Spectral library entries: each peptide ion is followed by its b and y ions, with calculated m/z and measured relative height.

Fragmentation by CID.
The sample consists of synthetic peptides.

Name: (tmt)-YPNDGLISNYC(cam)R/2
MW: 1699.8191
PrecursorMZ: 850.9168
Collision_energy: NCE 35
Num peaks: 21
393.234 30 b1
490.286 1 b2
498.213 2 y3
604.329 3 b3
612.256 3 y4
654.804 3 y11 2+
699.288 17 y5
719.356 86 b4
776.378 4 b5
812.372 8 y6
889.462 11 b6
925.456 2 y7
982.477 100 y8
1002.546 10 b7
1089.578 3 b8
1097.504 3 y9
1203.621 4 b9
1211.547 3 y10
1308.600 66 y11
1366.684 2 b10
1526.715 4 b11

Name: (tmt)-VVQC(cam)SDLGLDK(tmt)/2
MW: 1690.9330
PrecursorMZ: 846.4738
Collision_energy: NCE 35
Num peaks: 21
329.239 26 b1
376.276 80 y1
428.307 28 b2
445.263 2 y6 2+
491.303 14 y2
556.366 22 b3
604.387 8 y3
661.408 27 y4
716.396 12 b4
774.492 99 y5
803.428 8 b5
889.519 10 y6
918.455 100 b6
976.551 18 y7
1031.539 21 b7
1088.561 10 b8
1136.582 25 y8
1201.645 13 b9
1264.641 19 y9
1316.672 88 b10
1363.709 40 y10

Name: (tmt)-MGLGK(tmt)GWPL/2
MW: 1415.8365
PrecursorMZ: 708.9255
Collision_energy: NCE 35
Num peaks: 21
229.155 5 y2
361.211 4 b1
415.234 2 y3
418.232 4 b2
443.771 1 y6 2+
472.255 2 y4
473.301 11 b5 2+
500.313 9 y7 2+
501.812 18 b6 2+
528.824 2 y8 2+
531.316 5 b3
588.338 3 b4
594.852 100 b7 2+
643.378 80 b8 2+
829.513 3 y5
886.535 8 y6
945.596 2 b5
999.619 3 y7
1002.617 4 b6
1056.640 8 y8
1188.696 10 b7

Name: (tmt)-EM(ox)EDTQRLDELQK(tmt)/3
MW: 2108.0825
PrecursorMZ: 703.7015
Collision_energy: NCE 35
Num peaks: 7
376.276 1 y1
617.418 2 y3
680.393 13 y9 2+
682.322 100 b9 2+
737.907 1 y10 2+
746.461 5 y4
750.318 4 b4

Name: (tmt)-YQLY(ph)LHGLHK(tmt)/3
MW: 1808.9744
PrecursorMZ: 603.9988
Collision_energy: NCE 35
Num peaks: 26
188.642 1 y1 2+
257.171 22 y2 2+
313.713 6 y3 2+
342.224 34 y4 2+
376.276 89 y1
393.234 9 b1
410.753 30 y5 2+
467.295 8 y6 2+
513.335 100 y2
521.292 8 b2
564.278 82 b6 2+
588.810 20 y7 2+
592.789 95 b7 2+
626.419 25 y3
634.376 14 b3
645.352 7 y8 2+
649.331 52 b8 2+
683.440 76 y4
709.381 3 y9 2+
717.860 24 b9 2+
820.499 9 y5
877.406 17 b4
933.583 2 y6
990.490 42 b5
1127.549 20 b6
1297.654 2 b8

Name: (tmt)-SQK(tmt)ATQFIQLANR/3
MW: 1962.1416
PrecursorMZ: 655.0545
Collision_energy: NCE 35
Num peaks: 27
289.162 4 y2
317.202 5 b1
360.199 5 y3
401.763 20 b3 2+
437.282 22 b4 2+
445.261 5 b2
473.283 16 y4
487.805 29 b5 2+
551.835 73 b6 2+
601.342 18 y5
625.369 69 b7 2+
681.911 53 b8 2+
714.426 20 y6
745.940 100 b9 2+
759.951 13 y11 2+
802.519 36 b3
823.981 18 y12 2+
838.001 24 b11 2+
861.494 22 y7
873.556 7 b4
895.022 49 b12 2+
974.604 4 b5
989.553 13 y8
1090.600 11 y9
1102.662 2 b6
1161.637 7 y10
1362.815 2 b8

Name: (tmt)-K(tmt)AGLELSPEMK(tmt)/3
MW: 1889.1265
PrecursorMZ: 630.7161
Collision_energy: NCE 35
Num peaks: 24
294.218 1 b1 2+
329.736 2 b2 2+
358.247 5 b3 2+
367.209 11 y4 2+
376.276 8 y1
410.725 2 y5 2+
414.789 6 b4 2+
479.310 60 b5 2+
507.316 19 y2
535.852 52 b6 2+
579.368 100 b7 2+
587.428 2 b1
636.359 5 y3
692.416 15 b9 2+
715.487 2 b3
733.412 59 y4
757.936 5 b10 2+
820.444 21 y5
828.571 2 b4
933.528 8 y6
957.613 5 b5
1062.570 2 y7
1070.697 4 b6
1157.729 7 b7